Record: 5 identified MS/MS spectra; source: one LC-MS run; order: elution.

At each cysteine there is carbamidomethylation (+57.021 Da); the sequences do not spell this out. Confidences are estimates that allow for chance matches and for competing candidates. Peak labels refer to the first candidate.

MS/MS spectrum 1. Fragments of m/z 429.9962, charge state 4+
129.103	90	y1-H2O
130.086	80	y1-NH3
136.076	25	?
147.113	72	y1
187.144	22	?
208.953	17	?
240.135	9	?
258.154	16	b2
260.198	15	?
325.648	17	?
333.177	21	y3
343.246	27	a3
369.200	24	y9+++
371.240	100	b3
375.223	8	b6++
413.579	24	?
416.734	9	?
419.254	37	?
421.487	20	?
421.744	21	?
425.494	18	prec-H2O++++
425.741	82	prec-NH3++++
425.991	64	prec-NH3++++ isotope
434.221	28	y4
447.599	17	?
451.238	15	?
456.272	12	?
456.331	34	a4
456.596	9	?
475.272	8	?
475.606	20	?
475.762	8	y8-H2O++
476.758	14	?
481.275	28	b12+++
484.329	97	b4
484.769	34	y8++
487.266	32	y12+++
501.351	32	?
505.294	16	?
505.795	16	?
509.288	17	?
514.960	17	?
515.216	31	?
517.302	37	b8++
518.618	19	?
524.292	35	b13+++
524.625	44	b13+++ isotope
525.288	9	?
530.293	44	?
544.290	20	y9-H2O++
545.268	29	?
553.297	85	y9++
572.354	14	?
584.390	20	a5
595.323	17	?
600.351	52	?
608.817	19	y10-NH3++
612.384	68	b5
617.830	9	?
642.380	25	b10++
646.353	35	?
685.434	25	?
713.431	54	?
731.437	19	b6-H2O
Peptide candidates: {"RTLLQHQRIHTGEK": "90%"}
Bond coverage: 10 of 13

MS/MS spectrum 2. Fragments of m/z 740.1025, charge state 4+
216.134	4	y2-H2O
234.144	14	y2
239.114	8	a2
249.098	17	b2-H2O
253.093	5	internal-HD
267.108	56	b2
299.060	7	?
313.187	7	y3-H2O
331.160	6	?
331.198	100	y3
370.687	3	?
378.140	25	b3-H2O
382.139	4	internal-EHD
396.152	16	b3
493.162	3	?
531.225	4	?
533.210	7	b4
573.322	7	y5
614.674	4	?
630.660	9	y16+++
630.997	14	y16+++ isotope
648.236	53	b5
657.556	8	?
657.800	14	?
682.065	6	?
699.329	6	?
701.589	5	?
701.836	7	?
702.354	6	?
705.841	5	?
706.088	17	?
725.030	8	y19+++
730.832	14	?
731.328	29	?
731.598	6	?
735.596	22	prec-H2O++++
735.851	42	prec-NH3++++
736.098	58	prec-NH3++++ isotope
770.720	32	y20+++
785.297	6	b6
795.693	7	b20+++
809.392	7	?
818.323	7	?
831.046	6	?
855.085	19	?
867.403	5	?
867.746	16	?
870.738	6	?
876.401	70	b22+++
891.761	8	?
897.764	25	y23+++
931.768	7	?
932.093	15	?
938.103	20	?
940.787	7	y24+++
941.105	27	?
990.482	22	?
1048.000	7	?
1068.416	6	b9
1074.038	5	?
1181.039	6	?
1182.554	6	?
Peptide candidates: {"HEEHDHGPEALHRQHRGMTELEPSK": "90%"}
Bond coverage: 10 of 24

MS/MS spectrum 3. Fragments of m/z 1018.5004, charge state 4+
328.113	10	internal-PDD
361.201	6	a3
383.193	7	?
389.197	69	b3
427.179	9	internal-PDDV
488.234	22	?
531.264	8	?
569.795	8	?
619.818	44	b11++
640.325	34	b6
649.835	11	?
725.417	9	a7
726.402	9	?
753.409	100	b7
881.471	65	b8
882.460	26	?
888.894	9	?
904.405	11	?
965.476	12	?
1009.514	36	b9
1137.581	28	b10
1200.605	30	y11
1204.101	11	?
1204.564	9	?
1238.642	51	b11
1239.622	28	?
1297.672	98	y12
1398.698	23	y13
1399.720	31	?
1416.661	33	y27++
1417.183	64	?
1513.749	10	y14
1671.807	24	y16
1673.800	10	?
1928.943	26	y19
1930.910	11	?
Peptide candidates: {"RMTPPGIQQQTPDDVYSQVGTVSADTPPPHHGLQTSVQ at M+1": "90%"}
Bond coverage: 13 of 37

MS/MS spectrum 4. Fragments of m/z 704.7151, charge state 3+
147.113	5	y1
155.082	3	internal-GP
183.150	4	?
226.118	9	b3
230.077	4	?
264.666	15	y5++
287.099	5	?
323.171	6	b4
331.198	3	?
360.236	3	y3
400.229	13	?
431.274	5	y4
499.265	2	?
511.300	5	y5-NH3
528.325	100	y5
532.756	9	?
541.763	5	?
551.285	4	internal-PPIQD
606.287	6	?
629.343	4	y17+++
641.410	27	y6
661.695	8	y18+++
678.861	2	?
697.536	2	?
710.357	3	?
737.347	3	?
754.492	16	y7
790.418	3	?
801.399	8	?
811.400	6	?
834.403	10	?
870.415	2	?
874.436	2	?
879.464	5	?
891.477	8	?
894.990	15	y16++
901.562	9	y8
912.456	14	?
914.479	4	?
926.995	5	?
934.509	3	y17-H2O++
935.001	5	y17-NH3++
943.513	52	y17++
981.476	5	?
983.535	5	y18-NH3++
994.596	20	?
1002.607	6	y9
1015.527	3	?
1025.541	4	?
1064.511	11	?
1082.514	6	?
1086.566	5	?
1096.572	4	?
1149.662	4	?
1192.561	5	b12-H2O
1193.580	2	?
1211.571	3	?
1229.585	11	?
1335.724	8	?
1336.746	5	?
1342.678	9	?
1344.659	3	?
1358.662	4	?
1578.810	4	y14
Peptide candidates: {"AGPPPIQDGEFTFLLPAGRK at M+1": "90%"}
Bond coverage: 12 of 19

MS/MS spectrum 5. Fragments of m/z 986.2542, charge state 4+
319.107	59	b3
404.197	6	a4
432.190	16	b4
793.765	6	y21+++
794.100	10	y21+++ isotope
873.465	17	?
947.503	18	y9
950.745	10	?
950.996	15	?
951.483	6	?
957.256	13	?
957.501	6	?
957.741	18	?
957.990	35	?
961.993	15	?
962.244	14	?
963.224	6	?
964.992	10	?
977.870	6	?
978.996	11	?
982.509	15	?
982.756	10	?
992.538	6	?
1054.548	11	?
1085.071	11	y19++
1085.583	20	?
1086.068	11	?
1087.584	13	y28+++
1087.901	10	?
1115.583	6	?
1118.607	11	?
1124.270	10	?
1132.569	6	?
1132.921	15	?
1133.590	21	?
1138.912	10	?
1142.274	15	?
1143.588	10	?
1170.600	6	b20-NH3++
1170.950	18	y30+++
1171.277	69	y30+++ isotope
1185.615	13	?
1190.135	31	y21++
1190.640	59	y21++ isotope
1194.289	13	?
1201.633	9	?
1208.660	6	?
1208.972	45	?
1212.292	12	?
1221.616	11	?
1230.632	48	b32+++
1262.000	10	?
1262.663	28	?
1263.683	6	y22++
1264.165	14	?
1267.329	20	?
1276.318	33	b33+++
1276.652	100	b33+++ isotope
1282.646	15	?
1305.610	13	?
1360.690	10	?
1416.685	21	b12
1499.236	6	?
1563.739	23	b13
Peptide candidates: {"SCAISYTSYRNIFPIWALGRFSQLYPERALAGHP": "90%"}
Bond coverage: 9 of 33

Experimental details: Material from Homo sapiens was analysed. Sample conditions: strain: U2OS; treatment: hydroxyurea; time: 2 h; extract: His10-SUMO-2 conjugate purification (denaturing). Fragment ions were generated by HCD.